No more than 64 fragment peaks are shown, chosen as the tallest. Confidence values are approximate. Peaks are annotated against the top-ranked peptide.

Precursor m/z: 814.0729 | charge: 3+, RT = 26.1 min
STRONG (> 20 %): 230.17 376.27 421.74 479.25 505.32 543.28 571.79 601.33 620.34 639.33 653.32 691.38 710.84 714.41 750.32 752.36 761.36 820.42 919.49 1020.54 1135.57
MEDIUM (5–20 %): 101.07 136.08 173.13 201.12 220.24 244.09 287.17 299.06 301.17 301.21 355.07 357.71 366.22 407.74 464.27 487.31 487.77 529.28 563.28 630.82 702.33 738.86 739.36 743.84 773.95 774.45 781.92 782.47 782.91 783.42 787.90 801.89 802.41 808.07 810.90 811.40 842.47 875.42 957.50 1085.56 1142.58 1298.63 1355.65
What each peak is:
376.27,y1
505.32,y2
620.34,y3
691.38,y4
820.42,y5
919.49,y6
1020.54,y7
1135.57,y8
1298.63,y9
1355.65,y10
301.21,b1
464.27,b2
601.33,b3
301.17,b3²⁺
714.41,b4
357.71,b4²⁺
842.47,b5
421.74,b5²⁺
957.50,b6
479.25,b6²⁺
1085.56,b7
543.28,b7²⁺
1142.58,b8
571.79,b8²⁺
653.32,b9²⁺
710.84,b10²⁺
761.36,b11²⁺
810.90,b12²⁺
875.42,b13²⁺
487.31,y2-H2O
802.41,y5-H2O
563.28,b8-NH3²⁺
702.33,b10-NH3²⁺
752.36,b11-H2O²⁺
801.89,b12-H2O²⁺
808.07,prec-H2O³⁺
173.13,int(TV-CO)
201.12,int(TV)
244.09,int(QD)
101.07,imm. Q
136.08,imm. Y
230.17,intact tag
811.40,b12²⁺ 13C
Putative IDs: {"(+229.16)-AYHLQDQGYDTVEAN(+0.98)EK(+229.16)": "99%"}
Theoretical neutral mass: 2439.1960 Da; Precursor mass error: +0.4 ppm; Bonds covered: 16 of 16; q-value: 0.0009; Observed mass: 2439.197 Da; Residues the ladder does not order: none

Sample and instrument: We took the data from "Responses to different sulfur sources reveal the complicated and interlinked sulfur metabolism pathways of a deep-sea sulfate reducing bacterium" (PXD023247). The sample comes from Oceanidesulfovibrio marinus. Recorded for this sample: run type: fraction series; strain: CS1; material: cells. Digestion: trypsin. Instrument = Q Exactive Plus; fragmentation = HCD.